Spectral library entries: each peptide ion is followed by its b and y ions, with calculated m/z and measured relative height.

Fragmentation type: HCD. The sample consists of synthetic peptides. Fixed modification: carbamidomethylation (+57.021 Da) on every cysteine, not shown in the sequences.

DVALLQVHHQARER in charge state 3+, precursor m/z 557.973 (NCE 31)
m/z 175.12 I 0.05 = y(1) | m/z 215.10 I 0.23 = b(2) | m/z 286.14 I 0.22 = b(3) |
m/z 398.71 I 0.04 = y(6)++ | m/z 399.22 I 0.04 = b(4) | m/z 467.24 I 0.08 = y(7)++ |
m/z 516.78 I 0.07 = y(8)++ | m/z 580.81 I 0.28 = y(9)++ | m/z 637.35 I 0.53 = y(10)++ |
m/z 693.89 I 0.41 = y(11)++ | m/z 729.41 I 1.00 = y(12)++

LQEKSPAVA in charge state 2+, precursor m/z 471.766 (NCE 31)
m/z 189.12 I 0.31 = y(2) | m/z 242.15 I 0.31 = b(2) | m/z 342.19 I 0.16 = b(6)++ |
m/z 357.21 I 0.23 = y(4) | m/z 371.19 I 0.15 = b(3) | m/z 377.71 I 0.11 = b(7)++ |
m/z 444.25 I 0.08 = y(5) | m/z 499.29 I 0.11 = b(4) | m/z 572.34 I 0.08 = y(6) |
m/z 586.32 I 0.24 = b(5) | m/z 683.37 I 0.05 = b(6) | m/z 701.38 I 0.22 = y(7) |
m/z 754.41 I 1.00 = b(7) | m/z 853.48 I 0.04 = b(8)

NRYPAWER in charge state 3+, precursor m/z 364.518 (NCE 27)
m/z 175.12 I 0.25 = y(1) | m/z 217.61 I 0.06 = b(3)++ | m/z 245.62 I 0.02 = y(3)++ |
m/z 266.14 I 0.02 = b(4)++ | m/z 271.15 I 0.31 = b(2) | m/z 304.16 I 0.24 = y(2) |
m/z 329.67 I 0.04 = y(5)++ | m/z 434.21 I 1.00 = b(3) | m/z 489.25 I 0.03 = y(7)++ |
m/z 490.24 I 0.79 = y(3) | m/z 561.28 I 0.23 = y(4) | m/z 602.30 I 0.16 = b(5) |
m/z 658.33 I 0.04 = y(5)

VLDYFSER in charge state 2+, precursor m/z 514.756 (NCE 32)
m/z 175.12 I 0.08 = y(1) | m/z 213.16 I 0.13 = b(2) | m/z 328.19 I 0.09 = b(3) |
m/z 391.19 I 0.07 = y(3) | m/z 538.26 I 0.17 = y(4) | m/z 701.33 I 0.36 = y(5) |
m/z 816.35 I 1.00 = y(6) | m/z 929.44 I 0.24 = y(7)

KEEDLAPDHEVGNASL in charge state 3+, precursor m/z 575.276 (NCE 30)
m/z 110.07 I 0.03 = imm. H | m/z 132.10 I 0.70 = y(1) | m/z 219.13 I 0.59 = y(2) |
m/z 258.14 I 0.03 = b(2) | m/z 290.17 I 0.02 = y(3) | m/z 343.67 I 0.03 = b(6)++ |
m/z 387.19 I 0.04 = b(3) | m/z 502.21 I 0.17 = b(4) | m/z 518.24 I 0.07 = b(9)++ |
m/z 582.76 I 0.34 = b(10)++ | m/z 615.30 I 0.22 = b(5) | m/z 632.30 I 0.22 = b(11)++ |
m/z 660.81 I 0.29 = b(12)++ | m/z 669.32 I 0.05 = y(13)++ | m/z 686.34 I 0.26 = b(6) |
m/z 717.83 I 1.00 = b(13)++ | m/z 753.35 I 0.89 = b(14)++ | m/z 796.86 I 0.30 = b(15)++ |
m/z 898.42 I 0.05 = b(8) | m/z 1035.47 I 0.03 = b(9) | m/z 1164.52 I 0.03 = b(10) |
m/z 1263.59 I 0.01 = b(11)

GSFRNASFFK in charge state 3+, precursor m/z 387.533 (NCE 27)
m/z 145.06 I 0.18 = b(2) | m/z 147.11 I 0.39 = y(1) | m/z 221.13 I 0.03 = y(3)++ |
m/z 264.64 I 0.01 = y(4)++ | m/z 294.18 I 0.35 = y(2) | m/z 317.16 I 0.02 = b(6)++ |
m/z 435.24 I 0.25 = y(7)++ | m/z 441.25 I 0.27 = y(3) | m/z 448.23 I 0.06 = b(4) |
m/z 508.77 I 1.00 = y(8)++ | m/z 528.28 I 0.36 = y(4) | m/z 552.29 I 0.11 = y(9)++ |
m/z 562.27 I 0.09 = b(5) | m/z 599.32 I 0.05 = y(5) | m/z 633.31 I 0.05 = b(6) |
m/z 713.36 I 0.03 = y(6) | m/z 720.34 I 0.01 = b(7)

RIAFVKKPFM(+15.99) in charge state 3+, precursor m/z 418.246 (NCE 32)
m/z 166.05 I 0.57 = y(1) | m/z 270.19 I 0.10 = b(2) | m/z 313.12 I 0.13 = y(2) |
m/z 341.23 I 0.59 = b(3) | m/z 410.17 I 0.37 = y(3) | m/z 422.28 I 0.07 = b(7)++ |
m/z 488.30 I 1.00 = b(4) | m/z 538.27 I 0.19 = y(4) | m/z 544.34 I 0.06 = b(9)++ |
m/z 587.37 I 0.18 = b(5) | m/z 666.36 I 0.21 = y(5) | m/z 715.46 I 0.18 = b(6) |
m/z 765.43 I 0.05 = y(6) | m/z 843.56 I 0.10 = b(7)

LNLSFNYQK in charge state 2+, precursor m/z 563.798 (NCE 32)
m/z 147.11 I 0.20 = y(1) | m/z 228.13 I 1.00 = b(2) | m/z 275.17 I 0.12 = y(2) |
m/z 341.22 I 0.07 = b(3) | m/z 438.23 I 0.17 = y(3) | m/z 450.23 I 0.04 = y(7)++ |
m/z 552.28 I 0.20 = y(4) | m/z 699.35 I 0.44 = y(5) | m/z 786.38 I 0.73 = y(6) |
m/z 852.43 I 0.02 = b(7) | m/z 899.46 I 0.61 = y(7) | m/z 1013.51 I 0.24 = y(8)

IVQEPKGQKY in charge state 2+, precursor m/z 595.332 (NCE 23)
m/z 182.08 I 0.07 = y(1) | m/z 213.16 I 0.54 = b(2) | m/z 310.18 I 0.20 = y(2) |
m/z 341.22 I 0.33 = b(3) | m/z 470.26 I 0.28 = b(4) | m/z 489.26 I 1.00 = y(8)++ |
m/z 495.26 I 0.07 = y(4) | m/z 504.80 I 0.65 = b(9)++ | m/z 538.79 I 0.46 = y(9)++ |
m/z 623.35 I 0.02 = y(5) | m/z 695.41 I 0.03 = b(6) | m/z 720.40 I 0.55 = y(6) |
m/z 752.43 I 0.02 = b(7) | m/z 849.45 I 0.27 = y(7) | m/z 880.49 I 0.23 = b(8) |
m/z 977.51 I 0.53 = y(8) | m/z 1008.58 I 0.07 = b(9) | m/z 1076.57 I 0.04 = y(9)

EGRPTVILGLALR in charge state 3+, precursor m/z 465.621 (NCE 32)
m/z 175.12 I 0.11 = y(1) | m/z 288.20 I 0.05 = y(2) | m/z 321.72 I 0.02 = y(6)++ |
m/z 343.17 I 0.03 = b(3) | m/z 359.24 I 0.19 = y(3) | m/z 377.22 I 0.02 = b(7)++ |
m/z 472.32 I 0.14 = y(4) | m/z 529.35 I 1.00 = y(5) | m/z 541.27 I 0.08 = b(5) |
m/z 640.34 I 0.57 = b(6) | m/z 642.43 I 0.47 = y(6) | m/z 753.43 I 0.43 = b(7) |
m/z 866.51 I 0.02 = b(8) | m/z 923.53 I 0.05 = b(9)

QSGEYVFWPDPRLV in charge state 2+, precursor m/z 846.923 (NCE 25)
m/z 216.10 I 0.03 = b(2) | m/z 402.16 I 0.08 = b(4) | m/z 484.32 I 1.00 = y(4) |
m/z 565.23 I 0.05 = b(5) | m/z 664.29 I 0.11 = b(6) | m/z 696.40 I 0.51 = y(6) |
m/z 811.36 I 0.05 = b(7) | m/z 882.48 I 0.37 = y(7) | m/z 997.44 I 0.10 = b(8) |
m/z 1029.55 I 0.31 = y(8) | m/z 1128.62 I 0.15 = y(9) | m/z 1209.52 I 0.07 = b(10) |
m/z 1291.68 I 0.10 = y(10)